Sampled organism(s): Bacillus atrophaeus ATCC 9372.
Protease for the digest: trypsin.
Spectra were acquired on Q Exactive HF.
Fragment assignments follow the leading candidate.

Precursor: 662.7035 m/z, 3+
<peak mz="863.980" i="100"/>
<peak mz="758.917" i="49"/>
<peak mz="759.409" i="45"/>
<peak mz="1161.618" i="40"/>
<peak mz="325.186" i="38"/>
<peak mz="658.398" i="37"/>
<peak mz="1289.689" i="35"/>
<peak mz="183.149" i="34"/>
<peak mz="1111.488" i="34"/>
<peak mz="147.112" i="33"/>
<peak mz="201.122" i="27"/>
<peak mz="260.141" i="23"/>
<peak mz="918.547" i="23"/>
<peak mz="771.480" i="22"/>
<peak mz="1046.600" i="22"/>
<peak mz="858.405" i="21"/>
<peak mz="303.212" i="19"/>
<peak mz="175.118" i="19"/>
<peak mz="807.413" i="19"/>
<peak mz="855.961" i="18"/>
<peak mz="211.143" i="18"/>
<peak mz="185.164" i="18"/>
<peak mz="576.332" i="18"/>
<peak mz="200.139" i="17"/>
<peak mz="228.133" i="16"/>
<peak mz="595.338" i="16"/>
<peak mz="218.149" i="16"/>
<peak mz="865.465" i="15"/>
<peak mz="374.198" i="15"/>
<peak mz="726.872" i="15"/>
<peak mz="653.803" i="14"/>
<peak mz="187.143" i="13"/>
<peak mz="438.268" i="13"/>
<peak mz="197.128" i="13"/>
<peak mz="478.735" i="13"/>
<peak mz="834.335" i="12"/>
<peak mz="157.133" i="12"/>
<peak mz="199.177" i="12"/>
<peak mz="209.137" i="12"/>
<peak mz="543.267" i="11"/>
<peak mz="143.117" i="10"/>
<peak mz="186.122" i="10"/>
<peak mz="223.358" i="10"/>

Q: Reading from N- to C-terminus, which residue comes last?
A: Lysine, symbol K.

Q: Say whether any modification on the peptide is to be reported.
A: No, none.

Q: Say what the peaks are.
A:
* 147.112 = y1
* 183.149 = internal-PI-CO
* 200.139 = y3-NH3^2
* 211.143 = internal-PI
* 228.133 = internal-IN
* 260.141 = b2
* 303.212 = y2
* 325.186 = internal-PIN
* 438.268 = internal-PINI
* 658.398 = y5
* 758.917 = y12^2
* 771.480 = y6
* 863.980 = y14^2
* 918.547 = y7
* 1046.600 = y8
* 1289.689 = y10

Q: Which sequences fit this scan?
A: MKPINIQDQFLNQIRK
Reliability: 0.99
Other contenders: nothing close

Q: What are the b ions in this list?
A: b2.

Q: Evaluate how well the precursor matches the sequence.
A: Calculated m/z: 662.7033; error: +0.3 ppm.